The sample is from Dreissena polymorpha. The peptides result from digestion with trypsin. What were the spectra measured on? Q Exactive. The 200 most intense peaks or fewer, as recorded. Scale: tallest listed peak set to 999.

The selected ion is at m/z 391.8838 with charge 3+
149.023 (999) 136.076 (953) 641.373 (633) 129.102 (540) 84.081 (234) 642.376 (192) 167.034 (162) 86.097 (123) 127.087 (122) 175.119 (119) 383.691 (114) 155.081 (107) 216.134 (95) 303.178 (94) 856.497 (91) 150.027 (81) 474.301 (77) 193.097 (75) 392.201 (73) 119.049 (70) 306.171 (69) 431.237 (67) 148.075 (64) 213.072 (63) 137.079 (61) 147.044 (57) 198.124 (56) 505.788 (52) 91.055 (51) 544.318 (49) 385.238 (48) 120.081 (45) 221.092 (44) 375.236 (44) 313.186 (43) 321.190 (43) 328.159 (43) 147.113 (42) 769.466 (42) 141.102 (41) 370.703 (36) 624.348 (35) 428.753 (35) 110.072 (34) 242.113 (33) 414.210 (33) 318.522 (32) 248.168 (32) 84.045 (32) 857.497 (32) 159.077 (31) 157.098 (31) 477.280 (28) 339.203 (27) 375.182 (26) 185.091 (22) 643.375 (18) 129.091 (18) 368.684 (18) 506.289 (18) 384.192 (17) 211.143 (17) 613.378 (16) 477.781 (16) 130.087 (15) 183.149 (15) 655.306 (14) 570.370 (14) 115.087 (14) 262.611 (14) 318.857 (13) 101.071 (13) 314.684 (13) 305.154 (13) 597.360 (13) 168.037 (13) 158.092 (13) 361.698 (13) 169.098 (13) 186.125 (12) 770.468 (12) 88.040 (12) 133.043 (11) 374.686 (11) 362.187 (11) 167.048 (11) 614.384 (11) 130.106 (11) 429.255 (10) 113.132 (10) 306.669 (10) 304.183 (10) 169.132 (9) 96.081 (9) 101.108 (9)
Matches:
#1 YGPSKPLQGAR (prob. 0.99)
Formula: C52H84N16O15
Precursor mass error: -0.5 ppm
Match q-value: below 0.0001
Protein's organism: Dreissena polymorpha
Observed mass: 1172.630 Da
Residues whose order the peaks leave open: G9-A10
Peak labels: 84.045: Imm-Q-NH3 | 84.081: Imm-K-NH3 | 86.097: Imm-L/I | 101.071: Imm-Q | 101.108: Imm-K | 127.087: GP-CO internal | 136.076: Imm-Y | 137.079: Imm-Y isotope | 155.081: GP internal | 157.098: PS-CO internal | 158.092: y_1-NH3 | 175.119: y_1 | 183.149: PL-CO internal | 185.091: PS internal | 193.097: a_2 | 198.124: SK-H2O internal | 211.143: PL internal | 216.134: SK internal | 221.092: b_2 | 242.113: GPS internal | 303.178: y_3 | 304.183: y_3 isotope | 313.186: PSK internal | 318.522: y_9 3+ | 318.857: y_9 3+ isotope | 321.190: y_6 2+ | 339.203: PLQ internal | 385.238: y_7 2+ | 414.210: y_4-NH3 | 428.753: y_8 2+ | 429.255: y_8 2+ isotope | 431.237: y_4 | 477.280: y_9 2+ | 477.781: y_9 2+ isotope | 505.788: y_10 2+ | 506.289: y_10 2+ isotope | 544.318: y_5 | 624.348: y_6-NH3 | 641.373: y_6 | 642.376: y_6 isotope | 643.375: y_6 2nd isotope | 769.466: y_7 | 770.468: y_7 isotope | 856.497: y_8 | 857.497: y_8 isotope